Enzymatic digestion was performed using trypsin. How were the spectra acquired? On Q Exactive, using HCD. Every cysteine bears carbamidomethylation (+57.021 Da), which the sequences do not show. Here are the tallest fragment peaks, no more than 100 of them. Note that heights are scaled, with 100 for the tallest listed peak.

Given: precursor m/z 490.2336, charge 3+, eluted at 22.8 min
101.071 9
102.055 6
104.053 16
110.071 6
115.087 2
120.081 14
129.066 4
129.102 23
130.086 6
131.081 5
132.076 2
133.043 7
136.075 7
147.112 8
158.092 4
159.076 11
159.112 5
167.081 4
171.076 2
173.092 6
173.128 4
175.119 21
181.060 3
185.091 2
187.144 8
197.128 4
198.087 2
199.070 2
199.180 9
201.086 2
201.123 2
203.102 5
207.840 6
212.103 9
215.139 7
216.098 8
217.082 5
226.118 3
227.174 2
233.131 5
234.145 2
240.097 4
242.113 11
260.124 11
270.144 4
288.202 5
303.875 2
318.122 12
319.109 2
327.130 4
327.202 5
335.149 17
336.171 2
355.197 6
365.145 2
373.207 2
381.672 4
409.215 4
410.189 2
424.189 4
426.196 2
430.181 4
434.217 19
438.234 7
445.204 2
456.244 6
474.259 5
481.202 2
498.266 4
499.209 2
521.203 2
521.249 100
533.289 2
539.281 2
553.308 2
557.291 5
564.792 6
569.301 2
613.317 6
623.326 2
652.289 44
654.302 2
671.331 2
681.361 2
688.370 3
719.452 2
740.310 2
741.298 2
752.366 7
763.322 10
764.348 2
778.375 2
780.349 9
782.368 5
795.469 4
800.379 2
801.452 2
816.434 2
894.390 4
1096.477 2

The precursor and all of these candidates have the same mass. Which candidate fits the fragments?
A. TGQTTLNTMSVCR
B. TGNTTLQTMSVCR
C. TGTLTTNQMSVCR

Best fit: C
b and y ions matched to peaks: 6 for A, 6 for B and 12 for C.

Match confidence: 0.99
Peak identities: [(175.12, "y1"), (335.15, "y2"), (434.22, "y3"), (521.25, "y4"), (652.29, "y5"), (780.35, "y6"), (894.39, "y7"), (1096.48, "y9"), (159.08, "b2"), (260.12, "b3"), (373.21, "b4"), (474.26, "b5"), (158.09, "y1-NH3"), (318.12, "y2-NH3"), (763.32, "y6-NH3"), (381.67, "y6-H2O^2"), (242.11, "b3-H2O"), (355.20, "b4-H2O"), (456.24, "b5-H2O"), (557.29, "b6-H2O"), (671.33, "b7-H2O"), (800.38, "b8-NH3"), (131.08, "a2"), (185.09, "int. TT-H2O"), (187.14, "int. TL-CO"), (197.13, "int. TL-H2O"), (198.09, "int. TN-H2O"), (203.10, "int. TT"), (215.14, "int. TL"), (216.10, "int. TN"), (445.20, "int. TTNQ"), (101.07, "imm(Q)"), (104.05, "imm(M)"), (133.04, "imm(C(cam))")]